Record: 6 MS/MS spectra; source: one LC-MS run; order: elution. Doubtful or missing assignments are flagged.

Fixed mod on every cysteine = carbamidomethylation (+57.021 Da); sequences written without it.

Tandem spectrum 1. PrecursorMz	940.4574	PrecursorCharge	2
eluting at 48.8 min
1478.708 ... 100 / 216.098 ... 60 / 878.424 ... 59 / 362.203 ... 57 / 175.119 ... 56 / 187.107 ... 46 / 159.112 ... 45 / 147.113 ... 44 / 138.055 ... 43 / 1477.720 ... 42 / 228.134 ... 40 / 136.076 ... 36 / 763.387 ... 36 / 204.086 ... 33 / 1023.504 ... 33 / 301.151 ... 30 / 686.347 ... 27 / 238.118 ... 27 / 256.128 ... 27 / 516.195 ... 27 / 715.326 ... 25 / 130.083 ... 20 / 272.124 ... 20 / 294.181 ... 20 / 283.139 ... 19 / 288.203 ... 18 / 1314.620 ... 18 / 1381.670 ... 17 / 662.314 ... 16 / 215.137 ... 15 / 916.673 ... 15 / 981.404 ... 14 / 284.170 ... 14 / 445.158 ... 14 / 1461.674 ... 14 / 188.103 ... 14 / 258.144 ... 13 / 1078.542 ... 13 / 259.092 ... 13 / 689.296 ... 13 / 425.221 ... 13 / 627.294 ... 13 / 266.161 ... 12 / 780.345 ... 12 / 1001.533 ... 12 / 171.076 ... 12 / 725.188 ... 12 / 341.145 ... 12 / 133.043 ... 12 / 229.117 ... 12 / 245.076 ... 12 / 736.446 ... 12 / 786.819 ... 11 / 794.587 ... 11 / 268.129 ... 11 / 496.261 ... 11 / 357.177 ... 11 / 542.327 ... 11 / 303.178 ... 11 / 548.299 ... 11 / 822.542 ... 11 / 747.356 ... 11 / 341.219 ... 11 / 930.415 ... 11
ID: SVNTPSTNSIDSQSVSQK isolated at M+1, 95%
Elemental formula: C75H127N23O33
Share of listed intensity explained: 29%
Fragment matches:
- 147.113: y1
- 362.203: y3
- 548.299: y5
- 763.387: y7
- 878.424: y8
- 496.261: y9^2+
- 1078.542: y10
- 1477.720: y14
- 187.107: b2
- 301.151: b3
- 258.144: y2-17
- 283.139: b3-18
- 159.112: a2

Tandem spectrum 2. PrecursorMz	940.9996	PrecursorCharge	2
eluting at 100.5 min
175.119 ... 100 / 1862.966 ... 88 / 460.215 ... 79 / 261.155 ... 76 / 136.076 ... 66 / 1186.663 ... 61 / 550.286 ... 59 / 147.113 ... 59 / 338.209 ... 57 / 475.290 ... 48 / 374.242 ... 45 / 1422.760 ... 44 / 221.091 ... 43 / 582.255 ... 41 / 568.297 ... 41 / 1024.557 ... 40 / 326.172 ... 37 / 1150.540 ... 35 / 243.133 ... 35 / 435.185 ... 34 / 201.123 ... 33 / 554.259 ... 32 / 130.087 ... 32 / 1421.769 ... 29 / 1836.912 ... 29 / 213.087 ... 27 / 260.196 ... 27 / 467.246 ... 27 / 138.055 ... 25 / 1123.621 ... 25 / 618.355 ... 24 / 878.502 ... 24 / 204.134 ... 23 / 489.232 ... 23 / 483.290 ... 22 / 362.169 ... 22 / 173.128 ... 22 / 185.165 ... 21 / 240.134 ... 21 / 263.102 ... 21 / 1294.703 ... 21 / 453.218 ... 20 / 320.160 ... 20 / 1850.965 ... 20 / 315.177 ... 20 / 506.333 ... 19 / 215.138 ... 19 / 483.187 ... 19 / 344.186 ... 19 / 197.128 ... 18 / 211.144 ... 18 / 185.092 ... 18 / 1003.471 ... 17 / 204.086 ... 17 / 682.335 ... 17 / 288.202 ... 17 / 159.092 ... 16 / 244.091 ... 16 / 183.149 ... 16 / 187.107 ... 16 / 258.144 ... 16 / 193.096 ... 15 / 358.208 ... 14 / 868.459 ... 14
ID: SRTDQSNTLFIGSISVR, 75%; else anything else, 25%
Fragment matches:
- 175.119: y1
- 618.355: y6
- 878.502: y8
- 1421.769: y13
- 460.215: b4
- 1003.471: b9
- 1150.540: b10
- 344.186: y3-17
- 1422.760: y13 iso1

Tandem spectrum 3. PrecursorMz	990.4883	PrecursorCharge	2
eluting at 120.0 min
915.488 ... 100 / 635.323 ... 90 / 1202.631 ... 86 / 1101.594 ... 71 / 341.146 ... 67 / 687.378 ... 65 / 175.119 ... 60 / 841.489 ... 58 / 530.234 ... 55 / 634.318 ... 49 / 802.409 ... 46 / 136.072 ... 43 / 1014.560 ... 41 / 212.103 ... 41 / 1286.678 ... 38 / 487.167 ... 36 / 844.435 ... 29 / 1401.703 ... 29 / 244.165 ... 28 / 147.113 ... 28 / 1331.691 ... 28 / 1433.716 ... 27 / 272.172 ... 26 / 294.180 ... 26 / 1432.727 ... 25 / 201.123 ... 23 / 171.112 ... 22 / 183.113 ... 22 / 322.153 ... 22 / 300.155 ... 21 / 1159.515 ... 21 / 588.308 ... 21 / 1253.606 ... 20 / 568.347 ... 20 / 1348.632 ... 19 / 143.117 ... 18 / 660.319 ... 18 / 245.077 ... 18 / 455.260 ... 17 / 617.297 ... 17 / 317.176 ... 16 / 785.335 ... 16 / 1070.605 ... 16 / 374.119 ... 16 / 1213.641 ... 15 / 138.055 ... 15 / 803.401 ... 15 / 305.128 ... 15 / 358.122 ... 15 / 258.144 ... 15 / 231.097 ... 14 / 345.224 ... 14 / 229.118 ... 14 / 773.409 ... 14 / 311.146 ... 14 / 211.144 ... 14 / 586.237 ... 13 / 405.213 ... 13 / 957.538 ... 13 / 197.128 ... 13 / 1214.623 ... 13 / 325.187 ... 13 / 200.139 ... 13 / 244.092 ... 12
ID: WYTQN(deam)SELLALHNAYR, 85%; else anything else, 15%
Elemental formula: C90H130N24O27
Share of listed intensity explained: 18%
Protein match: DIF_9 (Q1WMM8)
Fragment matches:
- 175.119: y1
- 660.319: y5
- 773.409: y6
- 844.435: y7
- 957.538: y8
- 1070.605: y9
- 1286.678: y11
- 1401.703: y12
- 635.323: y11-17^2+
- 322.153: a2

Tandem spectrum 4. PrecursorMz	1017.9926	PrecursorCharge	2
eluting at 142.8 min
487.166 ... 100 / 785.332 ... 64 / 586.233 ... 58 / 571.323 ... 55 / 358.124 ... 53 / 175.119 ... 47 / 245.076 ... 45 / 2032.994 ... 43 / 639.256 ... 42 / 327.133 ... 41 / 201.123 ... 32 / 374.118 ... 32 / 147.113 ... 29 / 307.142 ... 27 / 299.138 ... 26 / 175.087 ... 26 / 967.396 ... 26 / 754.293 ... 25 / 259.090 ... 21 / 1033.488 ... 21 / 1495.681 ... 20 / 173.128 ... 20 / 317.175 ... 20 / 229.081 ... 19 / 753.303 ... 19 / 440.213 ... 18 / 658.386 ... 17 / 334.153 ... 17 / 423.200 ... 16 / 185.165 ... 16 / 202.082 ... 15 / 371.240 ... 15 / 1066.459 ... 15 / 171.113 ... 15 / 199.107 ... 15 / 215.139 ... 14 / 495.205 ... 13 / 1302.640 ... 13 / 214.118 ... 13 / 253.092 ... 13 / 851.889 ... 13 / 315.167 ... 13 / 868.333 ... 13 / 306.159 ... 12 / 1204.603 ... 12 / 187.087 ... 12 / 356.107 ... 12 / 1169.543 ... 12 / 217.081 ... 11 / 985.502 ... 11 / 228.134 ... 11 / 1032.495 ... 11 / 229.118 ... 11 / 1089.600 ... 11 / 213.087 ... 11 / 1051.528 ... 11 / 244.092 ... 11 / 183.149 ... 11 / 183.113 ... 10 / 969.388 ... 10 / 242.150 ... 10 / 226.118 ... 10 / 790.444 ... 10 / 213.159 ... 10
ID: YYIVMCDEGLSSTVLQR isolated at M+1, 75%; else anything else, 25%
Fragment matches:
- 175.119: y1
- 790.444: y7
- 1089.600: y10
- 1204.603: y11
- 1495.681: y13
- 327.133: b2
- 440.213: b3
- 299.138: a2

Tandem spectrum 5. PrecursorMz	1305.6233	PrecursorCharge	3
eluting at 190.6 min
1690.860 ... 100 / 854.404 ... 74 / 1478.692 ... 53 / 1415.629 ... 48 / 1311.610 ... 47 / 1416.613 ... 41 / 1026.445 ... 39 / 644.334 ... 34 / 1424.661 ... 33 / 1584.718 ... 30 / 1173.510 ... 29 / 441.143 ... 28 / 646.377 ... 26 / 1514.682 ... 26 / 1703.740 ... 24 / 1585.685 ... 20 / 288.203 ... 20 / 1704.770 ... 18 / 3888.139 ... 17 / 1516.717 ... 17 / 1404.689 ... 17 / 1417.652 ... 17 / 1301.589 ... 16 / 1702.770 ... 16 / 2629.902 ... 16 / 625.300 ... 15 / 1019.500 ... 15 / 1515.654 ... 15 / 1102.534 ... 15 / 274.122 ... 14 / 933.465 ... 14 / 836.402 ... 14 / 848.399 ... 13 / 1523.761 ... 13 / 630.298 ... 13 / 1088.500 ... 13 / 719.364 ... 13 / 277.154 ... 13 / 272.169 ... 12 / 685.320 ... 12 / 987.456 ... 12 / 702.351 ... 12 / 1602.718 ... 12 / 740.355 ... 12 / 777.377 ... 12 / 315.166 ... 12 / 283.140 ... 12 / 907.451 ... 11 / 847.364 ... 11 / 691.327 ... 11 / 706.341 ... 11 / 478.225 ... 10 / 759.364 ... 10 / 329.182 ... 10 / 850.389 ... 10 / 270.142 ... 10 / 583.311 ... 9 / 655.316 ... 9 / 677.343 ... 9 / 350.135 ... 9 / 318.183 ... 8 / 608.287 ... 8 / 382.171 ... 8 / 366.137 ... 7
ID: IGFTN(deam)GKPSQSGEVYLADYAITSVNQFGDTQFTDSR, 85%; else anything else, 15%
Elemental formula: C172H256N44O61
Share of listed intensity explained: 30%
Protein match: Laminin subunit alpha-1 (A0A5K4FDV5)
Fragment matches:
- 478.225: y4
- 625.300: y5
- 854.404: y7
- 1026.445: y9
- 1173.510: y10
- 1301.589: y11
- 1415.629: y12
- 1514.682: y13
- 1702.770: y15
- 318.183: b3
- 719.364: b7
- 702.351: b14^2+
- 933.465: b18^2+
- 836.402: y7-18
- 1584.718: y14-17
- 350.135: internal ADY

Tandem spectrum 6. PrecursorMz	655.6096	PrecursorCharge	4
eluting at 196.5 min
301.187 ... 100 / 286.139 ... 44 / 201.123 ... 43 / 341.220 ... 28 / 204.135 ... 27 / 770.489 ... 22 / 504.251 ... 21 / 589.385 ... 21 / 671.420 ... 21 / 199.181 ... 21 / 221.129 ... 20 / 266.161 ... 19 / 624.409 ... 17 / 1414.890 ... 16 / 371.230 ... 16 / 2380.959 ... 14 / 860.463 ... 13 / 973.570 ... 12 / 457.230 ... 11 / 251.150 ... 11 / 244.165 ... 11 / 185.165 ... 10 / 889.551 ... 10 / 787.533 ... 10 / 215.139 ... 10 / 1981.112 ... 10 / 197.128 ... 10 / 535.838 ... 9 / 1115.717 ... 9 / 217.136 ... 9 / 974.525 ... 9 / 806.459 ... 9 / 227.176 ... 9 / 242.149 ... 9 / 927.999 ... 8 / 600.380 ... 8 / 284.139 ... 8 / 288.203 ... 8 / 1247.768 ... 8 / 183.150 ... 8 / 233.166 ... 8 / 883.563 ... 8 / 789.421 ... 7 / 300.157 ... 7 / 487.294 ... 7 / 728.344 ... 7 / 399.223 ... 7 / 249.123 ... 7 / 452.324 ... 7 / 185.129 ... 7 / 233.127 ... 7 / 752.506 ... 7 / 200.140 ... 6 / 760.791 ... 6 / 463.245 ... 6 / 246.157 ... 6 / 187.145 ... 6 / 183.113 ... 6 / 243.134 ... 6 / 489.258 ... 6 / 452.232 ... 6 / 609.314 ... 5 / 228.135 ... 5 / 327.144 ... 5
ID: AVDIWSAGCIMGELLLHKPLLPGK isolated at M+1, 90%
Elemental formula: C120H196N30O31S2
Share of listed intensity explained: 32%
Protein match: Serine/threonine kinase (A0A3Q0KJY5)
Fragment matches:
- 204.135: y2
- 301.187: y3
- 624.409: y6
- 752.506: y7
- 889.551: y8
- 1115.717: y10
- 1414.890: y13
- 286.139: b3
- 399.223: b4
- 371.230: a4
- 300.157: internal GEL
- 452.324: internal KPLL

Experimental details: The sample was taken from Schistosoma mansoni. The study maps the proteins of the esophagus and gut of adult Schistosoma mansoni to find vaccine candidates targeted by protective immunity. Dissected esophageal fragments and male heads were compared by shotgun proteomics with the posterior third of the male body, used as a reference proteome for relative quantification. Recorded for this sample: material: male head; time: adult, 45 days after mouse infection; sex: male. Digestion was done with trypsin.